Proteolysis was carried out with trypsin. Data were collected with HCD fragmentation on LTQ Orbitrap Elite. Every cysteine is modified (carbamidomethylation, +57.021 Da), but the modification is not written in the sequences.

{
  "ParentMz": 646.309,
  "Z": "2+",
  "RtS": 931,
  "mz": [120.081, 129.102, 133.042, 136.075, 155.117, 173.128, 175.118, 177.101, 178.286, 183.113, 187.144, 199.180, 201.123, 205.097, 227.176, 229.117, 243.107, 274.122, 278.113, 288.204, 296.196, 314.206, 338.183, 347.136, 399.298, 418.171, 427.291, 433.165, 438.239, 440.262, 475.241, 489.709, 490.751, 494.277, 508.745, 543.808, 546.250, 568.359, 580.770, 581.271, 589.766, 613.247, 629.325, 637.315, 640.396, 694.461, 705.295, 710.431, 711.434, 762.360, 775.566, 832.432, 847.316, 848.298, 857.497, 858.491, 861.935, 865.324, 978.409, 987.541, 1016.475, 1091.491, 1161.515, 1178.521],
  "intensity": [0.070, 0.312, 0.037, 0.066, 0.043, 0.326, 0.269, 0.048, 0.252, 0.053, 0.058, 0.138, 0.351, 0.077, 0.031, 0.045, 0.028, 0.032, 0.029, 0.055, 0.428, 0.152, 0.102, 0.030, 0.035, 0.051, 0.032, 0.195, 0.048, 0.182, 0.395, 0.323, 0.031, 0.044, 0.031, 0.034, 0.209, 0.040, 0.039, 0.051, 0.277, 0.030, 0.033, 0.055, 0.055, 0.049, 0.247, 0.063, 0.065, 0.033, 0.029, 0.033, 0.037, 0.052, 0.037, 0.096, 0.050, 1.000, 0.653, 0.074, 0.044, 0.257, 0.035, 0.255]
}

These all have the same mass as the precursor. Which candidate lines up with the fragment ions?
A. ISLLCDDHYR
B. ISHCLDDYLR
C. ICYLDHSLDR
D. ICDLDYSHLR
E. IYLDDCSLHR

Choice A (ISLLCDDHYR).

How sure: confident
Fragment assignments: y6 = 865.324, y7 = 978.409, b3-H2O = 296.196, y3 = 475.241, b2 = 201.123, a2 = 173.128, y7++ = 489.709, y9++ = 589.766, y1 = 175.118, y8 = 1091.491, y9 = 1178.521, y5 = 705.295, y8++ = 546.250, y6++ = 433.165, b3 = 314.206, int. LL-CO = 199.180, y2 = 338.183, imm. Y = 136.075, b2-H2O = 183.113, y6-NH3 = 848.298, imm. C(cam) = 133.042, y6-H2O = 847.316, a4 = 399.298, int. LC = 274.122, b4 = 427.291, int. LL = 227.176